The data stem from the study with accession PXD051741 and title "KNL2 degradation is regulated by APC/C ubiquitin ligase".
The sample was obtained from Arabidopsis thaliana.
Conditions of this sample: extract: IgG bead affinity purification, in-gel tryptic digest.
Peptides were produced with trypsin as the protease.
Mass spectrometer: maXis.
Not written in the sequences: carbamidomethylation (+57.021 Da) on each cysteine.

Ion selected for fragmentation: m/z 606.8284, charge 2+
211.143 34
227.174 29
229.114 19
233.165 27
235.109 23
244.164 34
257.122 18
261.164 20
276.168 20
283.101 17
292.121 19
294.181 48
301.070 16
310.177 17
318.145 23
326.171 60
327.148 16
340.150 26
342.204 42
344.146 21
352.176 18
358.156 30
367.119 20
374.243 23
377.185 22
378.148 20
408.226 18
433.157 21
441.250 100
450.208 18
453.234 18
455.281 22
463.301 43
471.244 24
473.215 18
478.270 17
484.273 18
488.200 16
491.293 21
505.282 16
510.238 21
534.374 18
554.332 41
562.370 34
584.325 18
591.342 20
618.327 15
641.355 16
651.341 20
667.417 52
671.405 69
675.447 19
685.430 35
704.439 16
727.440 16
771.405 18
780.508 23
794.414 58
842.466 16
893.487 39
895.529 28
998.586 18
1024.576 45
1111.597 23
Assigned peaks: 294.181 (y2), 441.250 (y3), 554.332 (y4), 667.417 (y5), 780.508 (y6), 895.529 (y7), 1024.576 (y8), 1111.597 (y9), 433.157 (b4), 342.204 (internal-DIL), 374.243 (internal-LLF), 408.226 (internal-LFF), 471.244 (internal-EDIL)
First choice: TSEDILLFFK
Certainty: 99%
Close rivals: -
PTMs: none
Theoretical neutral mass: 1211.6438 Da
Precursor mass error: -1.3 ppm
Explained intensity: 29%
Cleavages seen: 8 of 9
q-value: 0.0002